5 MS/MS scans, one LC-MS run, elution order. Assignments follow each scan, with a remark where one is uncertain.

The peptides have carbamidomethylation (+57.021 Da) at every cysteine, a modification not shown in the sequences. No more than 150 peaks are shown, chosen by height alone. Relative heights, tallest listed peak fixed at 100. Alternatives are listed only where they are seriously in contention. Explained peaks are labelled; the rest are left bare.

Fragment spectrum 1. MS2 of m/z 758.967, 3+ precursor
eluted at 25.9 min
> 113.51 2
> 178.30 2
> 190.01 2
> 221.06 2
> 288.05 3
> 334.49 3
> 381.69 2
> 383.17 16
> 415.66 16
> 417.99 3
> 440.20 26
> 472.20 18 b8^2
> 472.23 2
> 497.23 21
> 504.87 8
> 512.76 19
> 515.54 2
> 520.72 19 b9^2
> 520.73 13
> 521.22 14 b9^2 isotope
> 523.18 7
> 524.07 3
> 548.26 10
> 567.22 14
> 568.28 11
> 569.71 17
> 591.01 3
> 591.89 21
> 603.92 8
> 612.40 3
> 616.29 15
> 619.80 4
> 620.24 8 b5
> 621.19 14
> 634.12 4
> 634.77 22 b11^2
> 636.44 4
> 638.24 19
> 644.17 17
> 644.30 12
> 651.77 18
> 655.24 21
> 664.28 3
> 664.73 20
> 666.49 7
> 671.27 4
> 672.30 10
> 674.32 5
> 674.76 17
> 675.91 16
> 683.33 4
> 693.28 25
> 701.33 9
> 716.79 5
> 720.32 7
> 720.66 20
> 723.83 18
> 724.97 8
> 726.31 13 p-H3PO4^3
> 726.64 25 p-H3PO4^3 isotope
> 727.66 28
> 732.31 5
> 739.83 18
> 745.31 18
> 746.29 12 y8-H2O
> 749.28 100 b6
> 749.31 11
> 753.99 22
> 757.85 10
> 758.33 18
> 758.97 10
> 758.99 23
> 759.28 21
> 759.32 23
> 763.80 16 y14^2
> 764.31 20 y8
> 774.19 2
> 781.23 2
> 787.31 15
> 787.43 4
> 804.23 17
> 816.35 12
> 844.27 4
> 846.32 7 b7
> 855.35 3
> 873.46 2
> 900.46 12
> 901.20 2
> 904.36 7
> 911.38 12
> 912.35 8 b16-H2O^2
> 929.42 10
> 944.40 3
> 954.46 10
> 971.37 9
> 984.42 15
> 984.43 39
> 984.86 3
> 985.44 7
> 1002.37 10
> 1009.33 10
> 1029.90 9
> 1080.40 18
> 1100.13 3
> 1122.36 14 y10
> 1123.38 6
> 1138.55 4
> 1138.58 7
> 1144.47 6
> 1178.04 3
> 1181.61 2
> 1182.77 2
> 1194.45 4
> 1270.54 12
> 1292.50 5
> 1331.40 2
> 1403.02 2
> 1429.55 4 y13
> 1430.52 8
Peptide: KNDM(ox)DEPPPLDY(ph)GSGEDDGK (80%); else KNDM(ox)DEPPPLDYGS(ph)GEDDGK (10%)
Localization is not certain.

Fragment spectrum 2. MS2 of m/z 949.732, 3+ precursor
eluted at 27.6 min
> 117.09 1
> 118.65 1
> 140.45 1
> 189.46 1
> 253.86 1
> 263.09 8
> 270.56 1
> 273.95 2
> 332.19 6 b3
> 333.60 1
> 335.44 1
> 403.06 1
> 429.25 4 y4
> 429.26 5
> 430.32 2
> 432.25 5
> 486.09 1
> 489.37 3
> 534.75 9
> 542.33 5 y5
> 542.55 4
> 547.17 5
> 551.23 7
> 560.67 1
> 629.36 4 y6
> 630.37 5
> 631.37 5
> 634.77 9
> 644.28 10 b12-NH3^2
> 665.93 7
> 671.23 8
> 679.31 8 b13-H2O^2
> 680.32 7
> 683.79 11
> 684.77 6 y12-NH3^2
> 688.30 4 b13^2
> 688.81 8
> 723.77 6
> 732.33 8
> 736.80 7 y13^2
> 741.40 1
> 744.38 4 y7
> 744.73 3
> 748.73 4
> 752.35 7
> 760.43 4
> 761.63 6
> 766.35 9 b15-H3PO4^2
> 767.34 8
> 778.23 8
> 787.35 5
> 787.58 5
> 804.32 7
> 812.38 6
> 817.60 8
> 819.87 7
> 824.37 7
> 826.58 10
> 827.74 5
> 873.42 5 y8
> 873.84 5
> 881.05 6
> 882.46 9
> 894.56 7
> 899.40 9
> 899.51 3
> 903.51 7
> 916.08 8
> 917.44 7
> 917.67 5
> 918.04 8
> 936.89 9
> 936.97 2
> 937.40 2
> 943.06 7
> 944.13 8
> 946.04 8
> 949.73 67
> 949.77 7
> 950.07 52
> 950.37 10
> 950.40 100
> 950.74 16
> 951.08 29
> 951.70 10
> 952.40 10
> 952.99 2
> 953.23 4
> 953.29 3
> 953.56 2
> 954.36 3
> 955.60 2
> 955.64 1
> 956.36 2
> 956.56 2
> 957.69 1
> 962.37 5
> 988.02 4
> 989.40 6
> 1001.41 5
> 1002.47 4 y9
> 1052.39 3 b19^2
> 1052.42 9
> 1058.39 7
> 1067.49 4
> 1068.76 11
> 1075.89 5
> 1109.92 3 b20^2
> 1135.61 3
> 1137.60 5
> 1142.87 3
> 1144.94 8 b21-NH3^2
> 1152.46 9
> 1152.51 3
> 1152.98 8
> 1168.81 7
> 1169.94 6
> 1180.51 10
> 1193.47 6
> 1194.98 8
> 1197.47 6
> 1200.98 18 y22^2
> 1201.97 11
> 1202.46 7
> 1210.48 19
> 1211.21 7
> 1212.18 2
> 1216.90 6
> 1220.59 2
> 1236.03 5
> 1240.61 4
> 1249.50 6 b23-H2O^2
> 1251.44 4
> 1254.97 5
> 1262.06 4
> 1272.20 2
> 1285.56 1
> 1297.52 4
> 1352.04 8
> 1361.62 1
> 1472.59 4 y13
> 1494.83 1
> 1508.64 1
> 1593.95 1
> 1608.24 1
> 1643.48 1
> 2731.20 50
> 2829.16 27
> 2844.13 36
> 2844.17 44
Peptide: FLADEDREPGSSASS(ph)DTEEDSLPANK (50%); else FLADEDREPGSSASSDT(ph)EEDSLPANK (25%); else FLADEDREPGSSAS(ph)SDTEEDSLPANK (10%)
Localization is not certain.

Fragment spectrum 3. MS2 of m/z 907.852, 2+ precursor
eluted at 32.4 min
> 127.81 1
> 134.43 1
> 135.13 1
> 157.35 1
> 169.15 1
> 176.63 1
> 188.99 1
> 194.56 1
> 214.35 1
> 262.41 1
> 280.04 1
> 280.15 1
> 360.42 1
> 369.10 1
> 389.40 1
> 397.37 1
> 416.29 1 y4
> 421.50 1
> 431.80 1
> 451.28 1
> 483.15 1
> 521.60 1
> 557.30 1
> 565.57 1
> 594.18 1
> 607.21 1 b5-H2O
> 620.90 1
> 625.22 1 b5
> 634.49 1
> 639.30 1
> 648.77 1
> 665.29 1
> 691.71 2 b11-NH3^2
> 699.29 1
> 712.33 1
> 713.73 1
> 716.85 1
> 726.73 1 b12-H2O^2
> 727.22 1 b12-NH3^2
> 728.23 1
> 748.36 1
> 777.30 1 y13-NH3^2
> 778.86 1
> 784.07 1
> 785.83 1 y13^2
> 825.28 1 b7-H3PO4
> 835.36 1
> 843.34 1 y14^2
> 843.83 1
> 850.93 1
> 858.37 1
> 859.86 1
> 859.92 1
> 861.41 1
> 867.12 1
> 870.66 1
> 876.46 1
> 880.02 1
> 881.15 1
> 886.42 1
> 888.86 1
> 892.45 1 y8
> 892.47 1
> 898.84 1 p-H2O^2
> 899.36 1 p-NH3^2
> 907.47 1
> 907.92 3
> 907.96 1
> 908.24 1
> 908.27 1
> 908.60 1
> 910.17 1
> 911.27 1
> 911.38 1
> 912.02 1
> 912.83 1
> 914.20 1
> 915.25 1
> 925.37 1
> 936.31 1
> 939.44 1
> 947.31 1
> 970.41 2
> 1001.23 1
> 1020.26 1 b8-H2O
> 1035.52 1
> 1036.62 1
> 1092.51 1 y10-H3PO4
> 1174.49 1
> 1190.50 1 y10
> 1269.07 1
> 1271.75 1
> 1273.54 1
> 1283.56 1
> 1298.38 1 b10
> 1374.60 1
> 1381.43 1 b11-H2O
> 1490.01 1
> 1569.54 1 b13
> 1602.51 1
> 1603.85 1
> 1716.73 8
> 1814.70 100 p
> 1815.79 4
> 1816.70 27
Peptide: (ac)-SDQDHS(ph)MDEMTAVVK (75%); else (ac)-S(ph)DQDHSMDEMTAVVK (15%)
Localization is not certain.

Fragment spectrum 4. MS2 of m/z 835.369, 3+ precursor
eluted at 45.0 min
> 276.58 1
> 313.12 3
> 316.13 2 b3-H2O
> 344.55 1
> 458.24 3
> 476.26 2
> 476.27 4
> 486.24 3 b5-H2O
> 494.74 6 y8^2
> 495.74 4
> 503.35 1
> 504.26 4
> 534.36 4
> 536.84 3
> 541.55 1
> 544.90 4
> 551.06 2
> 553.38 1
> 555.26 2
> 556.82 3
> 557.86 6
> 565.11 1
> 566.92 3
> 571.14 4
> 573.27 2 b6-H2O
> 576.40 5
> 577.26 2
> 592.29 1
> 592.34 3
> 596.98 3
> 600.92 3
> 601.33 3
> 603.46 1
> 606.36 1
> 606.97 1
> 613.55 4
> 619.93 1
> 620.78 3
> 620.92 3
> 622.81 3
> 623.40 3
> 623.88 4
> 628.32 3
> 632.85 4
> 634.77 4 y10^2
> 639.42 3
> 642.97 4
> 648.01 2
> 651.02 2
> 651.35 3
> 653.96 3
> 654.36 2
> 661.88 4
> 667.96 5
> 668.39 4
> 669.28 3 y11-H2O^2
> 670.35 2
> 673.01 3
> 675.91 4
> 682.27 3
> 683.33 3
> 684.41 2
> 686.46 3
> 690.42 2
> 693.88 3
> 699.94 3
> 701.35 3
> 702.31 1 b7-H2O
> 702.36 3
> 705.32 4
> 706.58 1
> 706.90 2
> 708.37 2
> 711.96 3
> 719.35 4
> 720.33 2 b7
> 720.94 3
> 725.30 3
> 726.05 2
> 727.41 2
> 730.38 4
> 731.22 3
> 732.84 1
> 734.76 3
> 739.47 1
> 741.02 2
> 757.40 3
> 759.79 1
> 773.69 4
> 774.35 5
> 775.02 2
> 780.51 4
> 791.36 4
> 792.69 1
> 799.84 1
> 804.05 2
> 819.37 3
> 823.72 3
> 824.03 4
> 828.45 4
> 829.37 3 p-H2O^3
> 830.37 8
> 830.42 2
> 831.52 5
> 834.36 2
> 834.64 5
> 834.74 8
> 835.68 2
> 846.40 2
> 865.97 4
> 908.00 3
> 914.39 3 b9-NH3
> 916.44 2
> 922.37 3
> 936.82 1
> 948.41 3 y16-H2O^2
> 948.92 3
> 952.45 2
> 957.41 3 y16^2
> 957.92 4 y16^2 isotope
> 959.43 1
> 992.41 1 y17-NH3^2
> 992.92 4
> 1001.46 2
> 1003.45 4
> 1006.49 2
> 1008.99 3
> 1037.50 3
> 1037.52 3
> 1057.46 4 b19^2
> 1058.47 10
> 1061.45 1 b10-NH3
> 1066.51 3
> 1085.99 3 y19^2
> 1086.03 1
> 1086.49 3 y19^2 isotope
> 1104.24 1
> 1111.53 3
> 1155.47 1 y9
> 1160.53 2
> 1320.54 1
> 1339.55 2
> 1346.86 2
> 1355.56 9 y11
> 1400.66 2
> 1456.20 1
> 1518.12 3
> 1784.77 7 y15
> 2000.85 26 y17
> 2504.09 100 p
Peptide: EGFGLSENPFASLS(ph)PDEQKDEK (85%)
Chemical formula: C105H159N26O43P
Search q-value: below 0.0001

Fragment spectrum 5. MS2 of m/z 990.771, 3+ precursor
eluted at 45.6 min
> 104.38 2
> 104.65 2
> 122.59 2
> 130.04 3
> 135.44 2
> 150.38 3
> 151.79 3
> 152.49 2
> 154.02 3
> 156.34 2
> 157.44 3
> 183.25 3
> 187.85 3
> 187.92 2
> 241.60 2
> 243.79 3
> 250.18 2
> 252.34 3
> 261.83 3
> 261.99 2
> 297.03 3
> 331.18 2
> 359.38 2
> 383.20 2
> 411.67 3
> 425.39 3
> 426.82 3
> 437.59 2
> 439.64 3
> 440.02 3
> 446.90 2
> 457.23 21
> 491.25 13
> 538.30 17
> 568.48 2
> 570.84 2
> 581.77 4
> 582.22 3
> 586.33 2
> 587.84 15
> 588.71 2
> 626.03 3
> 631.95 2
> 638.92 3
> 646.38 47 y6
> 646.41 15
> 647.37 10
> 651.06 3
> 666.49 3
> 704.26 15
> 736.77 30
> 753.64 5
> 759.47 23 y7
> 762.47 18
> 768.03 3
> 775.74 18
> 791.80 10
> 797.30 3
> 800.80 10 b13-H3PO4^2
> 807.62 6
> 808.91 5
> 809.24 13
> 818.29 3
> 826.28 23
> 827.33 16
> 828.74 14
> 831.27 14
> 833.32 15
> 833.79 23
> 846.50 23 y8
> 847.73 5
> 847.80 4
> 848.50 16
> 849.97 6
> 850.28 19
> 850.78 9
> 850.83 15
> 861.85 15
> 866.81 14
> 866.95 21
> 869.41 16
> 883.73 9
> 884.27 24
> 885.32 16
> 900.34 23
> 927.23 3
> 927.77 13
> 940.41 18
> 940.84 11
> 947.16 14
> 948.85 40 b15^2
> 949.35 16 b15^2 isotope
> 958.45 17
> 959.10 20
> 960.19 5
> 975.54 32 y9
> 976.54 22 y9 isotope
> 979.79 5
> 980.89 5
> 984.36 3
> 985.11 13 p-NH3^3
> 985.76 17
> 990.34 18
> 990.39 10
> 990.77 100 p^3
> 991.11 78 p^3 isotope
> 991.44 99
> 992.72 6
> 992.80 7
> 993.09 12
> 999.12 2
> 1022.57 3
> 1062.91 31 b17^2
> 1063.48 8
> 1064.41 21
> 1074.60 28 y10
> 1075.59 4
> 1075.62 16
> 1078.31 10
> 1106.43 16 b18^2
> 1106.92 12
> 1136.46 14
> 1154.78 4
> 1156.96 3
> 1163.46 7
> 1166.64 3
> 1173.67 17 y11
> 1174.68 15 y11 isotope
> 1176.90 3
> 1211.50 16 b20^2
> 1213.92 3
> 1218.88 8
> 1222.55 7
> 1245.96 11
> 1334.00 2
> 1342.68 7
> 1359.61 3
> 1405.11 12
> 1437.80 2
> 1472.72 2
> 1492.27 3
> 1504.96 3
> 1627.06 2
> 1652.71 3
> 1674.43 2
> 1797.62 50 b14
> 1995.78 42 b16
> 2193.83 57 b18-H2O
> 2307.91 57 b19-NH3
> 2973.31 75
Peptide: T(ph)LFEDRDS(ph)DSQDEVVVESLPTTSIK (50%); else T(ph)LFEDRDSDS(ph)QDEVVVESLPTTSIK (30%); else TLFEDRDS(ph)DS(ph)QDEVVVESLPTTSIK (10%)
Localization is not certain.

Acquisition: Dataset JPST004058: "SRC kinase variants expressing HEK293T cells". The sample material stems from Homo sapiens. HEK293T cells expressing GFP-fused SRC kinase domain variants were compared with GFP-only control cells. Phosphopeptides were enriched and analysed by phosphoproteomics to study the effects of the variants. Sample conditions: strain: HEK293T; material: cell lysate; extract: TiO2 phosphopeptide enrichment; genotype: GFP only (control). Proteolysis was carried out with trypsin.